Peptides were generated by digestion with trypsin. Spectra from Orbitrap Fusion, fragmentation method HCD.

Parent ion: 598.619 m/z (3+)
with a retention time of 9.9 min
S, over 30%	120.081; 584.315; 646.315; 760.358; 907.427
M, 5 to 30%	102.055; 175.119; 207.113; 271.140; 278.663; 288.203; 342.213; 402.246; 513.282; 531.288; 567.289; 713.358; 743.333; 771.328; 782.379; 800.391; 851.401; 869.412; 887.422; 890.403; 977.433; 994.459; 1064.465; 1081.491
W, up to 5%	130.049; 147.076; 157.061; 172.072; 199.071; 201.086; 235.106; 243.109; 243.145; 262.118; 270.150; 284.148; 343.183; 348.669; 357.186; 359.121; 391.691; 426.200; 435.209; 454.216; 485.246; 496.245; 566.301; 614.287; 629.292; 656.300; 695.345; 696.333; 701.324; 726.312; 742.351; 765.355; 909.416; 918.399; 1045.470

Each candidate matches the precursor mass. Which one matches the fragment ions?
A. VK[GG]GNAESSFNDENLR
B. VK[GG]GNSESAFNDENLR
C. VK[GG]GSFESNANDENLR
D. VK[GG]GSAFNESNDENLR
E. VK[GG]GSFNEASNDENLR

VK[GG]GNAESSFNDENLR, labeled A. b and y ion matches: 17 for A, 11 for B, 7 for C, 7 for D and 7 for E.

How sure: 0.99
What each peak is: 175.12 y1, 288.20 y2, 402.25 y3, 531.29 y4, 646.32 y5, 760.36 y6, 907.43 y7, 454.22 y7++, 994.46 y8, 1081.49 y9, 342.21 b2, 513.28 b4, 584.32 b5, 713.36 b6, 357.19 b6++, 800.39 b7, 887.42 b8, 629.29 y5-NH3, 742.35 y6-H2O, 743.33 y6-NH3, 890.40 y7-NH3, 977.43 y8-NH3, 1064.47 y9-NH3, 566.30 b5-H2O, 567.29 b5-NH3, 284.15 b5-NH3++, 695.35 b6-H2O, 696.33 b6-NH3, 348.67 b6-NH3++, 782.38 b7-H2O, 391.69 b7-H2O++, 869.41 b8-H2O, 435.21 b8-H2O++, 172.07 int(GN), 201.09 int(AE), 207.11 int(SF-CO), 235.11 int(SF), 243.11 int(GNA), 262.12 int(FN), 359.12 int(NDE), 485.25 int(K[GG]GNA), 102.06 immonium E, 120.08 immonium F